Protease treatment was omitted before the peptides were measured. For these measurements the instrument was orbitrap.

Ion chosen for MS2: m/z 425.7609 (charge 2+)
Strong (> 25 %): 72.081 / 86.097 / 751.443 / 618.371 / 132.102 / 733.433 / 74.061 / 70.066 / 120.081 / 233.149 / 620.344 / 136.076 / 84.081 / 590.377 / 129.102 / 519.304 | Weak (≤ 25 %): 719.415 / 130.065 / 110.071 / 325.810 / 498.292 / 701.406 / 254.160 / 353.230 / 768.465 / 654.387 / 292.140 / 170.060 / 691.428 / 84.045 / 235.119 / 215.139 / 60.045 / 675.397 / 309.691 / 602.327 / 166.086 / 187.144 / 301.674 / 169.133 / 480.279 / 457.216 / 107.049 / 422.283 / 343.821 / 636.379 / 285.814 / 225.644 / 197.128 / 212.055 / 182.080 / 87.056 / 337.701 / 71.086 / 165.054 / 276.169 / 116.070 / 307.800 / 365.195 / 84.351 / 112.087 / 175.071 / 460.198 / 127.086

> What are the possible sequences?
VPRPPATL
Certainty: 99%
Also possible: none

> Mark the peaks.
70.07 (imm(P)), 72.08 (imm(V)), 74.06 (imm(T)), 86.10 (imm(L/I)), 112.09 (imm(R-NH3)), 132.10 (y(1)), 169.13 (a(2)), 197.13 (b(2)), 215.14 (y(2)-H2O), 225.64 (b(4)(2+)), 233.15 (y(2)), 254.16 (PR internal), 309.69 (b(6)(2+)), 353.23 (b(3)), 480.28 (y(5)-H2O), 498.29 (y(5)), 519.30 (PRPPA internal), 590.38 (a(6)), 618.37 (b(6)), 636.38 (y(6)-H2O), 654.39 (y(6)), 691.43 (a(7)), 701.41 (b(7)-H2O), 719.42 (b(7)), 733.43 (y(7)-H2O), 751.44 (y(7))

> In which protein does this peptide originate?
POC1 centriolar protein homolog A (POC1A, Q8NBT0), residues 313 to 320.

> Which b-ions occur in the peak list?
b2, b3, b4, b6 and b7.

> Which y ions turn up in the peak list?
y1, y2, y5, y6 and y7.